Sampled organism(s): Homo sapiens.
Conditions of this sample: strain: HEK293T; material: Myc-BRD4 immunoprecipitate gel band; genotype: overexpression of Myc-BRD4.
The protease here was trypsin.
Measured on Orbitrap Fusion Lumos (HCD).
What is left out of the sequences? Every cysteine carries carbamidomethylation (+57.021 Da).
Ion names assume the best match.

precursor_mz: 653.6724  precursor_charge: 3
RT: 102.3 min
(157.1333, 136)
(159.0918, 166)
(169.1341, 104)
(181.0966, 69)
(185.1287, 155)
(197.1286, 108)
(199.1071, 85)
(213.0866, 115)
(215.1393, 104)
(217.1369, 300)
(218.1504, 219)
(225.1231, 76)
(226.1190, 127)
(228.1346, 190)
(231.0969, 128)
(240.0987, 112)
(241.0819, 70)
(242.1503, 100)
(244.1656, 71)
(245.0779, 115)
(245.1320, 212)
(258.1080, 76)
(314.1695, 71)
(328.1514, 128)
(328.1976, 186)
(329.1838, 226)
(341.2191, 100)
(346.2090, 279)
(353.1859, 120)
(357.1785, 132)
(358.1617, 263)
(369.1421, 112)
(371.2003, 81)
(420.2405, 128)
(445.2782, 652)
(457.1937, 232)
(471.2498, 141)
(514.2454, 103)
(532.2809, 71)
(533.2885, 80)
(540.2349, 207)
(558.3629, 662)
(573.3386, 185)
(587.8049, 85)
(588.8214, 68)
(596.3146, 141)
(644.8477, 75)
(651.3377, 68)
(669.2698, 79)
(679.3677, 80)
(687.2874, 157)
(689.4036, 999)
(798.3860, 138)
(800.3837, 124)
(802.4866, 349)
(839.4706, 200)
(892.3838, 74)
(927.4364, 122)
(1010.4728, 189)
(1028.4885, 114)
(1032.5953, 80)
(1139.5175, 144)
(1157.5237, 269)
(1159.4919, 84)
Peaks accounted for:
218.1504 y2+ +AK
346.2090 y3+ +Q
445.2782 y4+ +V
558.3629 y5+ +I
689.4036 y6+ +M
802.4866 y7+ +I
358.1617 b3+ +IN[Deamidated]E
471.2498 b4+ +L
798.3860 b7+ +PTE
927.4364 b8+ +E
1028.4885 b9+ +T
1157.5237 b10+ +E
328.1976 y3-H2O+
329.1838 y3-NH3+
651.3377 b6-H2O+
1010.4728 b9-H2O+
1139.5175 b10-H2O+
181.0966 int(PT-H2O)
199.1071 int(PT)
213.0866 int(TE-H2O)
217.1369 int(IM-CO)
228.1346 int(VQ)
231.0969 int(TE)
245.0779 int(N[Deamidated]E)
245.1320 int(IM)
328.1514 int(PTE)
341.2191 int(IVQ)
457.1937 int(PTEE)
687.2874 int(PTEETE)
Match: IN[Deamidated]ELPTEETEIMIVQAK
ID confidence: 55%
Could also be: anything else (prob. 45%)
Neutral mass: 1957.995 Da